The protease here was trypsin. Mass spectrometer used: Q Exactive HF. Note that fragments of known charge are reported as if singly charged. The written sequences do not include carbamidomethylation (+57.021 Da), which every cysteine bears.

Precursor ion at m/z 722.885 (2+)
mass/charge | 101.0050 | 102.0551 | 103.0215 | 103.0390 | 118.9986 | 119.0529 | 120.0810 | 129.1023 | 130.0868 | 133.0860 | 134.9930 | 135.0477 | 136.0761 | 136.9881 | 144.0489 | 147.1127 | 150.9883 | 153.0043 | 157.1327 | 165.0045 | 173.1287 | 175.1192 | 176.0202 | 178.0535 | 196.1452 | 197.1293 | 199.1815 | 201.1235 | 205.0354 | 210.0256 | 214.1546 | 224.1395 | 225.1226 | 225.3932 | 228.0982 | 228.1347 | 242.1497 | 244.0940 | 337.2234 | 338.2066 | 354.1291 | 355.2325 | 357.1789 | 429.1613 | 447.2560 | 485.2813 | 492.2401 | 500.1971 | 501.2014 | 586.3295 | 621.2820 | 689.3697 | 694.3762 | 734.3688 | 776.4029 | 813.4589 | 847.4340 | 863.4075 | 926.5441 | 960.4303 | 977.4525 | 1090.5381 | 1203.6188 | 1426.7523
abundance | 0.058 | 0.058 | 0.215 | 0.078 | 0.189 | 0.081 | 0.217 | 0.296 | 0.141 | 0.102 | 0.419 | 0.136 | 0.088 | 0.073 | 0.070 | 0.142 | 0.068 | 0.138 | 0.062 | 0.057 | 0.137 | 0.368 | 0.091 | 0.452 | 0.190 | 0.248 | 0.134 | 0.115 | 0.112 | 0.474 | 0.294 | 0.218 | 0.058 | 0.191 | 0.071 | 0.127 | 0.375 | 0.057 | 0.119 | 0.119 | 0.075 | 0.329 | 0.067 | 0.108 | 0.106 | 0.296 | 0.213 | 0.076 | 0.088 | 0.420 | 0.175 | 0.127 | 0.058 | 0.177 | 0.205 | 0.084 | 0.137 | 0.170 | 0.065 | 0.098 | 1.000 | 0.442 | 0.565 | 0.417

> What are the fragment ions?
977.4525 is y8 | 1203.6188 is y10 | 1090.5381 is y9 | 242.1497 is b2 | 175.1192 is y1 | 355.2325 is b3 | 214.1546 is a2 | 224.1395 is b2-H2O | 492.2401 is y4 | 734.3688 is y6 | 621.2820 is y5 | 863.4075 is y7 | 338.2066 is b3-NH3 | 337.2234 is b3-H2O | 960.4303 is y8-NH3 | 357.1789 is INE internal | 102.0551 is imm. E | 694.3762 is b6-NH3 | 225.1226 is b2-NH3

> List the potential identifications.
QLLINELESTER (very high)

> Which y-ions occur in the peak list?
y1, y4, y5, y6, y7, y8, y9 and y10.

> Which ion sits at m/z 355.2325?
m/z 355.2325: b3, the first 3 residues (QLL), charge 1+.

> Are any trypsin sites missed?
It has none.

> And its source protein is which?
Minichromosome maintenance protein 5 (MCM5, P29496, Saccharomyces cerevisiae), residues 632 to 643.